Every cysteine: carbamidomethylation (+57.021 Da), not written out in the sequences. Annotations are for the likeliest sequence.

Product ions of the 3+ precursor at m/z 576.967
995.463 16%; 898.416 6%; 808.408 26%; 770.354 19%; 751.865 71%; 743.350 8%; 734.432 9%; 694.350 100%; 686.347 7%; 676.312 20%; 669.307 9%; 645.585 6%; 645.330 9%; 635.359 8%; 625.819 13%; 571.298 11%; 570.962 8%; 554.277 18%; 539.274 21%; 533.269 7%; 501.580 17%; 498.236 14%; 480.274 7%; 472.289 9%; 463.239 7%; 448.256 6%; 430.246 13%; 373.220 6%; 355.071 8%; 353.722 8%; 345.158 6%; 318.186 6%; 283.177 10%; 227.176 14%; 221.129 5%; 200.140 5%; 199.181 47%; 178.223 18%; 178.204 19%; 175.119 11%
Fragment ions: 175.12 (y1), 199.18 (a2), 227.18 (b2), 318.19 (b5²⁺), 463.24 (y11³⁺), 480.27 (b8²⁺), 498.24 (y8²⁺), 501.58 (y12³⁺), 539.27 (y13³⁺), 554.28 (y4), 570.96 (p-H2O³⁺), 571.30 (p-NH3³⁺), 625.82 (y10²⁺), 635.36 (b5), 669.31 (y5), 694.35 (y11²⁺), 734.43 (b6), 743.35 (y12-NH3²⁺), 751.87 (y12²⁺), 770.35 (y6), 808.41 (y13²⁺), 898.42 (y7), 995.46 (y8)
Proposed peptide: LLDHRVPQTDMTFR
Probability: 99%
Monoisotopic mass: 1727.8777 Da | Matched intensity: 74% | Bond coverage: 11 of 13 | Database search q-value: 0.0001 | Neutral mass: 1727.879 Da | Order not shown by the fragments: M11-F13

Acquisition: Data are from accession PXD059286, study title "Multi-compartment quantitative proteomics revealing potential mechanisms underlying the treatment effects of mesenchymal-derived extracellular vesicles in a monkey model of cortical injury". Origin (species): Macaca mulatta. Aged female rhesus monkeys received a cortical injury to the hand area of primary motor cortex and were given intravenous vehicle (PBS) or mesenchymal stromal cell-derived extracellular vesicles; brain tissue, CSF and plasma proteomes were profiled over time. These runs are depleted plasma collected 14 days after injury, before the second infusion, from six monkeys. Experimental condition: material: depleted plasma; health: cortical injury of primary motor cortex; time: 14 days after injury (before second infusion). Protease for the digest: trypsin. These are HCD spectra acquired on Orbitrap Fusion Lumos.